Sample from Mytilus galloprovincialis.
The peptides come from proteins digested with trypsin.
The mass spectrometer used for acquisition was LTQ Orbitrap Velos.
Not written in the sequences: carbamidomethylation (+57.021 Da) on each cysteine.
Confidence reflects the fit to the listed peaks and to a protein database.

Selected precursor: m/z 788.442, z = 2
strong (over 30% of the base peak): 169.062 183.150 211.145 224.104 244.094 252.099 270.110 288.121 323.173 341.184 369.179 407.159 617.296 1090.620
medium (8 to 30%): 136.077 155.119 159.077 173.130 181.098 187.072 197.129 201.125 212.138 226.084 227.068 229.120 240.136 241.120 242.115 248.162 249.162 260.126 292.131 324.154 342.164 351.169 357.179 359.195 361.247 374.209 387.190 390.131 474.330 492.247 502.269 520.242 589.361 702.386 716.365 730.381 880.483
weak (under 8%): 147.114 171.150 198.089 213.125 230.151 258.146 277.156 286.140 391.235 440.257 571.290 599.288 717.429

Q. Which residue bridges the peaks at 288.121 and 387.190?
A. Peak-to-peak difference 99.069; matches valine (V), residue mass 99.068.

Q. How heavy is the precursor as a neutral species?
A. M = (m/z − 1.00728) × 2 = 1574.869 Da.

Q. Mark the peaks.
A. y1 (147.114); y2 (248.162); y3 (361.247); y4 (474.330); y5 (589.361); y7 (880.483); y9 (1090.620); b2 (187.072); b3 (288.121); b4 (387.190); y2-H2O (230.151); b2-H2O (169.062); b3-H2O (270.110); b4-H2O (369.179); a2 (159.077); a3 (260.126); a4 (359.195); int GTV-H2O (240.136); int GTV (258.146); int QDI (357.179); int PIY (374.209); int YQD (407.159); int PIYQ (502.269); int IYQD (520.242); int PIYQD (617.296); int PIYQDI (730.381); imm Y (136.077)

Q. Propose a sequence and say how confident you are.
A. EGTVVPIYQDILTK (confidence 0.99)

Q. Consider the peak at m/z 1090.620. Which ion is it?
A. At m/z 1090.620: y9, corresponding to the last 9 residues (PIYQDILTK), charge 1+.

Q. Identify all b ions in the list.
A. b2, b3 and b4.

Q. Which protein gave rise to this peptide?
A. alpha-L-fucosidase (MGAL_10B036949, A0A8B6BNG6), residues 327 to 340; the same sequence is also encoded elsewhere (other genes: 1).